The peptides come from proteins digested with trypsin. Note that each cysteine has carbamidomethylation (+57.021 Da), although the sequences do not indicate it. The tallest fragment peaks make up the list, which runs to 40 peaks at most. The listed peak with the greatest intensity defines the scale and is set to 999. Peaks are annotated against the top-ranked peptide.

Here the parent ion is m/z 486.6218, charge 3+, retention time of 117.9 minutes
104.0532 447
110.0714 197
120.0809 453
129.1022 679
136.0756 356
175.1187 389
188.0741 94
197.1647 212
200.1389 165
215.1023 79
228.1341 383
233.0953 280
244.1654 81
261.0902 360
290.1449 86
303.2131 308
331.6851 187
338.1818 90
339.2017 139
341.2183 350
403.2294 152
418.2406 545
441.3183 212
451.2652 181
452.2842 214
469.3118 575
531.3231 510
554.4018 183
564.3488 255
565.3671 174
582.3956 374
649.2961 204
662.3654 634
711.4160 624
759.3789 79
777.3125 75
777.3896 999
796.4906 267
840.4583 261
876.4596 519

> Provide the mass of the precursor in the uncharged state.
It comes to 1456.844 Da, via (m/z − 1.00728) × 3.

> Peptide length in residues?
The peptide has 12 residues.

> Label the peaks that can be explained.
303.2131 y2; 418.2406 y3; 531.3231 y4; 662.3654 y5; 331.6851 y5^2+; 777.3896 y6; 876.4596 y7; 469.3118 b4; 582.3956 b5; 796.4906 b7; 129.1022 y1-18; 759.3789 y6-18; 339.2017 b3-17; 452.2842 b4-17; 565.3671 b5-17; 441.3183 a4; 554.4018 a5; 200.1389 int IN-28; 215.1023 int VD; 228.1341 int IN; 341.2183 int INL; 104.0532 imm. M

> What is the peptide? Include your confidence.
* KINLIVDMIDRK: high

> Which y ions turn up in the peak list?
y2, y3, y4, y5, y6 and y7.